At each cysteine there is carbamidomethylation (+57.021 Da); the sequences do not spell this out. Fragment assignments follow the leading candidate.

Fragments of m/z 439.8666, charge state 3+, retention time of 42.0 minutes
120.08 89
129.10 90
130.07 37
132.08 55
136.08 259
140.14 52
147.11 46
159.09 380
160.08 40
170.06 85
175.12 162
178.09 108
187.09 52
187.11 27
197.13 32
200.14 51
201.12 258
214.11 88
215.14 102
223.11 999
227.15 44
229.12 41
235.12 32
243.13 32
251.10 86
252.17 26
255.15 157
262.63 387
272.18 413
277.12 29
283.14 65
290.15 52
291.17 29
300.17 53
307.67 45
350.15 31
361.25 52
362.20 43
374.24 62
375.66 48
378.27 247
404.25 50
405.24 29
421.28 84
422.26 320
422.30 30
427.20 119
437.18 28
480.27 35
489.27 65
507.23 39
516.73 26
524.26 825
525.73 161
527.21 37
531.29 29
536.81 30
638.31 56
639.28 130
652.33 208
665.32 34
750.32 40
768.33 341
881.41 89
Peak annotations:
- 175.12: y1 +R
- 290.15: y2 +D
- 427.20: y3 +H
- 214.11: y3^2+
- 524.26: y4 +P
- 262.63: y4^2+
- 639.28: y5 +D
- 768.33: y6 +E
- 881.41: y7 +I
- 251.10: b2 +SY
- 437.18: b3 +W
- 507.23: y4-NH3
- 750.32: y6-H2O
- 375.66: y6-H2O^2+
- 525.73: y8-NH3^2+
- 223.11: a2
- 215.14: internal IE-CO
- 235.12: internal PH
- 243.13: internal IE
- 272.18: internal WI-CO
- 300.17: internal WI
- 350.15: internal YW
- 136.08: imm Y
- 159.09: imm W
First choice: SYWIEDPHDR
ID confidence: 99%
Other contenders: none close
Intensity explained: 63%; Bonds covered: 8 of 9; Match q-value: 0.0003; Precursor neutral mass: 1316.578 Da

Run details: Proteins were subjected to digestion with trypsin. The spectra were recorded on Q Exactive HF.